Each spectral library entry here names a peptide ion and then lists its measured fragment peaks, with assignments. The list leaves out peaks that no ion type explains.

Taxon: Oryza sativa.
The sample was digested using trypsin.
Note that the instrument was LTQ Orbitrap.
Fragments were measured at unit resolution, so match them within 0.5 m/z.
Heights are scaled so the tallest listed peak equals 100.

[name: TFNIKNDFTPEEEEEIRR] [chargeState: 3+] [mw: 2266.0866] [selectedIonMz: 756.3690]
m/z: 249.1; Int: 6 <b2>
m/z: 363.1; Int: 7 <b3>
m/z: 476.2; Int: 5 <b4>
m/z: 593.8; Int: 8 <y9++>
m/z: 598.2; Int: 9 <y14+++>
m/z: 674.0; Int: 40 <y16+++>
m/z: 718.1; Int: 59 <b6 or y11++>
m/z: 775.7; Int: 16 <y12++>
m/z: 823.8; Int: 12 <y13-NH3++ or y13-H2O++>
m/z: 832.5; Int: 58 <y13++>
m/z: 833.2; Int: 71 <b7>
m/z: 896.8; Int: 100 <y14++>
m/z: 953.1; Int: 18 <y15++>
m/z: 1010.3; Int: 46 <y16++>
m/z: 1046.9; Int: 6 <b17++>
END
Probability correct: 0.99

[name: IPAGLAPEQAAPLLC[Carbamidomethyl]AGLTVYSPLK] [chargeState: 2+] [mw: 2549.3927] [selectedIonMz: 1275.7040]
m/z: 523.4; Int: 14 <b6>
m/z: 607.3; Int: 5 <y5>
m/z: 706.3; Int: 3 <y6>
m/z: 807.4; Int: 5 <y7>
m/z: 877.4; Int: 5 <b9>
m/z: 948.4; Int: 10 <b10>
m/z: 949.5; Int: 2 <b10 isotope>
m/z: 977.5; Int: 4 <y9>
m/z: 991.5; Int: 3 <a11>
m/z: 1001.3; Int: 3 <b11-H2O>
m/z: 1002.4; Int: 3 <b11-NH3>
m/z: 1014.7; Int: 21 <y19++>
m/z: 1019.3; Int: 25 <b11>
m/z: 1020.3; Int: 7 <b11 isotope>
m/z: 1048.3; Int: 3 <y10>
m/z: 1050.1; Int: 11 <y20++>
m/z: 1170.7; Int: 4 <y23++>
m/z: 1208.4; Int: 16 <y11>
m/z: 1209.5; Int: 8 <y11 isotope>
m/z: 1218.9; Int: 8 <y24++>
m/z: 1229.4; Int: 4 <b13>
m/z: 1230.5; Int: 3 <b13 isotope>
m/z: 1321.5; Int: 6 <y12>
m/z: 1531.7; Int: 100 <y14>
m/z: 1532.6; Int: 42 <y14 isotope>
m/z: 1573.6; Int: 2 <b16>
m/z: 1602.8; Int: 35 <y15>
m/z: 1603.9; Int: 14 <y15 isotope>
m/z: 1673.7; Int: 16 <y16>
m/z: 1674.7; Int: 8 <y16 isotope>
m/z: 1743.7; Int: 5 <b18>
m/z: 1744.5; Int: 3 <b18 isotope>
m/z: 1784.7; Int: 3 <y17-NH3>
m/z: 1801.7; Int: 7 <y17>
m/z: 1802.8; Int: 4 <y17 isotope>
m/z: 1826.8; Int: 2 <b19-H2O>
m/z: 1930.9; Int: 3 <y18>
END
Probability correct: 0.99

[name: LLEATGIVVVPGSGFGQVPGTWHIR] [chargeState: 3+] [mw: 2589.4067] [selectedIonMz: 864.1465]
m/z: 483.0; Int: 2 <y8++>
m/z: 510.1; Int: 4 <b5-H2O>
m/z: 528.2; Int: 5 <b5>
m/z: 698.1; Int: 21 <b7>
m/z: 779.2; Int: 10 <b8-H2O>
m/z: 797.2; Int: 20 <b8>
m/z: 798.4; Int: 72 <y15++>
m/z: 848.1; Int: 70 <y16++>
m/z: 896.3; Int: 14 <b9>
m/z: 897.6; Int: 100 <y17++>
m/z: 946.8; Int: 80 <y18++>
m/z: 977.4; Int: 5 <b10-H2O>
m/z: 995.4; Int: 16 <b10>
m/z: 996.5; Int: 4 <b10 isotope>
m/z: 1003.4; Int: 16 <y19++>
m/z: 1032.2; Int: 57 <y20++>
m/z: 1082.4; Int: 14 <y21++>
m/z: 1109.1; Int: 2 <y22-H2O++>
m/z: 1117.9; Int: 7 <y22++>
m/z: 1182.9; Int: 30 <y23++>
m/z: 1595.8; Int: 10 <y15>
m/z: 1596.9; Int: 2 <y15 isotope>
END
Probability correct: 0.98